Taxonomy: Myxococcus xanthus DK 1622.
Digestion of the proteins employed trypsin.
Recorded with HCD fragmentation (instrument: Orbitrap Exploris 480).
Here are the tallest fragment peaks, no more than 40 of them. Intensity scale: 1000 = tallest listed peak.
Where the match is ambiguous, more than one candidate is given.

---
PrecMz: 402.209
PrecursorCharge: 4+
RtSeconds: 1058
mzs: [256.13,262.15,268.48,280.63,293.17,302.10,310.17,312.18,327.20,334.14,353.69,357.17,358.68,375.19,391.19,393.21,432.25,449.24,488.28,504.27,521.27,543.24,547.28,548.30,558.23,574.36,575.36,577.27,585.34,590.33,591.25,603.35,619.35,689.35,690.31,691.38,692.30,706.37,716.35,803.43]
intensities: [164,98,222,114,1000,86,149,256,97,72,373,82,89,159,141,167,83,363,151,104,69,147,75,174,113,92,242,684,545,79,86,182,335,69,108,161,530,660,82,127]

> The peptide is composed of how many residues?
15 residues long.

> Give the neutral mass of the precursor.
M = (m/z − 1.00728) × 4 = 1604.807 Da.

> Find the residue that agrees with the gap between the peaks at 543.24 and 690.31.
The gap amounts to 147.07; the matching residue is phenylalanine (F) at residue mass 147.07.

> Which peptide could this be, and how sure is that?
#1 VAADGEFIPSAVHHR, probability 99%

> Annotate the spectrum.
y6 = 706.37; y6²⁺ = 353.69; y3 = 449.24; y5 = 619.35; y2 = 312.18; y7³⁺ = 268.48; y4 = 548.30; y7-H2O²⁺ = 393.21; int. PSA = 256.13; y5²⁺ = 310.17; b6 = 543.24; y7 = 803.43; b7 = 690.31; int. DGE = 302.10; b4 = 357.17; b14²⁺ = 716.35; int. GEF = 334.14; y6-NH3 = 689.35

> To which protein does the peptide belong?
Adenylate cyclase (MXAN_3956, Q1D5D7), residues 230 to 244.

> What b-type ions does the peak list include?
b4, b6, b7 and b14.